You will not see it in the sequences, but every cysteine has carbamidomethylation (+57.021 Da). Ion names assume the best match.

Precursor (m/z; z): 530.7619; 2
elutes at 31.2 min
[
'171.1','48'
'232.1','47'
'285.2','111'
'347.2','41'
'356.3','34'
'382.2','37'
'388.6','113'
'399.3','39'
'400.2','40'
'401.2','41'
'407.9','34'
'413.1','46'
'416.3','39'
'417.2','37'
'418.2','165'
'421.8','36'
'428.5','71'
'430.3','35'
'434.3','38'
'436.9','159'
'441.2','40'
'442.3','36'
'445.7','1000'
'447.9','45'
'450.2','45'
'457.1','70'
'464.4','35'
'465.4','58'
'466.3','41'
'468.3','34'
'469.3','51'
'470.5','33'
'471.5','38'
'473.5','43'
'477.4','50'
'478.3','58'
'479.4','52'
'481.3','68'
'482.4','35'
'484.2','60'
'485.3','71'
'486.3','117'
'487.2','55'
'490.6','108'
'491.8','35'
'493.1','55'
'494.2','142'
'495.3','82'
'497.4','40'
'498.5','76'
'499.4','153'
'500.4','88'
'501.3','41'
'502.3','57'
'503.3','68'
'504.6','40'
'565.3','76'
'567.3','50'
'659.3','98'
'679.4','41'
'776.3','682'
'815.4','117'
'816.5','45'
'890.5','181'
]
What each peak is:
232.1  y2 +GR
347.2  y3 +D
494.2  y4 +F
565.3  y5 +A
679.4  y6 +N
776.3  y7 +P
388.6  y7^2+
890.5  y8 +N
445.7  y8^2+
171.1  b2 +GI
285.2  b3 +N
382.2  b4 +P
567.3  b6 +NA
436.9  y8-H2O^2+
478.3  b5-H2O
Top hit: GINPNAFDGR 0.99
Modified residues: none
Matched intensity: 50%
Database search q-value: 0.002
Observed mass: 1059.509 Da
Order taken from the database: G1-I2, G9-R10

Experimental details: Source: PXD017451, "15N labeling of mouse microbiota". Recorded for this sample: organism: Mus musculus gut microbiota; material: stool; treatment: 15N-labelled diet; mixture: labelled sample plus unlabelled day 0 reference. Digestion: trypsin. Fragmentation was carried out by CID, with LTQ Orbitrap Elite as the instrument. Fragment masses are of low resolution, good to about 0.5 m/z.